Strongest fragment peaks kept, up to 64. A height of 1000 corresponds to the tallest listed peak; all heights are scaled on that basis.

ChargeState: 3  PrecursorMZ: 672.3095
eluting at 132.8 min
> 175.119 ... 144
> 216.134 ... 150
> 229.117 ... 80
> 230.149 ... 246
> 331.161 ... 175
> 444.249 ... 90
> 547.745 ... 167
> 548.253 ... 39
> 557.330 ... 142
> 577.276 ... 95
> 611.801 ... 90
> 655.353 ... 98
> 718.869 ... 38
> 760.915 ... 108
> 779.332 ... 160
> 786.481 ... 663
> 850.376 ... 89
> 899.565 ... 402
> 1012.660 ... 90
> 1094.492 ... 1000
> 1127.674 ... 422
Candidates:
#1 AGGDDYLTKPFASDEMAAR: 90%
Precursor mass error: -1.8 ppm
Bonds covered: 7 of 18
Protein's organism: Pseudomonas putida
Observed mass: 2013.907 Da
Fragment annotation: 175.119 y1+; 547.745 y10++; 577.276 y5+; 611.801 y11++; 718.869 y13++; 779.332 y7+; 850.376 y8+; 1094.492 y10+
Looks chimeric with: SKDLLITANLVR (2+, m/z 671.90): 216.134 b2+; 331.161 b3+; 557.330 b5+; 786.481 y7+; 899.565 y8+; 1127.674 y10+

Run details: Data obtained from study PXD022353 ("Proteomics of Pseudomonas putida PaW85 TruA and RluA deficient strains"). Derived from Pseudomonas putida KT2440. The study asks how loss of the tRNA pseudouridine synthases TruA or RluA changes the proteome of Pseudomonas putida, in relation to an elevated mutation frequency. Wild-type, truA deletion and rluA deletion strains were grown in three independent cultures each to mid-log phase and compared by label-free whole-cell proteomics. Sample details: strain: PaW85 (KT2440 isogenic); material: whole cells; genotype: wild type; medium: M9 glucose + casamino acids; time: mid-log phase. Digestion enzyme: trypsin. The experiment used LTQ Orbitrap XL as its mass spectrometer.